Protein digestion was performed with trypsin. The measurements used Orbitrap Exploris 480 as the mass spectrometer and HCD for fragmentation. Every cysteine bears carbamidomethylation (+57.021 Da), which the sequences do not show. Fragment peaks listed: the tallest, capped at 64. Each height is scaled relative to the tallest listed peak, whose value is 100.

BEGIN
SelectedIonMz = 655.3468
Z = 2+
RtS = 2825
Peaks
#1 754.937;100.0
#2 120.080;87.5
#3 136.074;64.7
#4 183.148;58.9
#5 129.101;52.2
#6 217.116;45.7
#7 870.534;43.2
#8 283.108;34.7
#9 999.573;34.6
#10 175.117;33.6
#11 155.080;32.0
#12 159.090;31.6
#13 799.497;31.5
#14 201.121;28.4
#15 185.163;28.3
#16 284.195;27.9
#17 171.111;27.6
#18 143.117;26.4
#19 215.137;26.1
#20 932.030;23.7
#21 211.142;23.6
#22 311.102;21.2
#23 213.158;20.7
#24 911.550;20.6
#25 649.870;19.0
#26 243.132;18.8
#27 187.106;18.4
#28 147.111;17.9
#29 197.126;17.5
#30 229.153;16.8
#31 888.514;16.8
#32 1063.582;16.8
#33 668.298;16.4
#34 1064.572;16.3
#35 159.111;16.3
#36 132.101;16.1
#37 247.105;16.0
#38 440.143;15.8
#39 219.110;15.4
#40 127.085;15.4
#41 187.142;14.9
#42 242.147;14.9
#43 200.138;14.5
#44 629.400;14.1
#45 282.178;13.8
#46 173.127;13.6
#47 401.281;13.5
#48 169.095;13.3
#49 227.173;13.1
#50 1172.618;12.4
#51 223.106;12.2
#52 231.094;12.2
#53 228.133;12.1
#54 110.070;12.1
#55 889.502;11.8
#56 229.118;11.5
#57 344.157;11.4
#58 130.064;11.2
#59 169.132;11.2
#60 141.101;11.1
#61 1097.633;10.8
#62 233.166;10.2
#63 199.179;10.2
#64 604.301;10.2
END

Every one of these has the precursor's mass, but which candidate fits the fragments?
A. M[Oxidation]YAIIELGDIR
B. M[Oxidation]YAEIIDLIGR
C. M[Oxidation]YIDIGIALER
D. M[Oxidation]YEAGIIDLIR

Which one? D, M[Oxidation]YEAGIIDLIR. Totals of matched b and y ions: 3 for A, 4 for B, 3 for C and 8 for D.

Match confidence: 99%
Ions assigned:
* 175.117 = y1
* 401.281 = y3
* 629.400 = y5
* 799.497 = y7
* 870.534 = y8
* 999.573 = y9
* 311.102 = b2
* 440.143 = b3
* 247.105 = b2-CH4SO
* 283.108 = a2
* 242.147 = int(AGI)
* 284.195 = int(GII)
* 136.074 = imm Y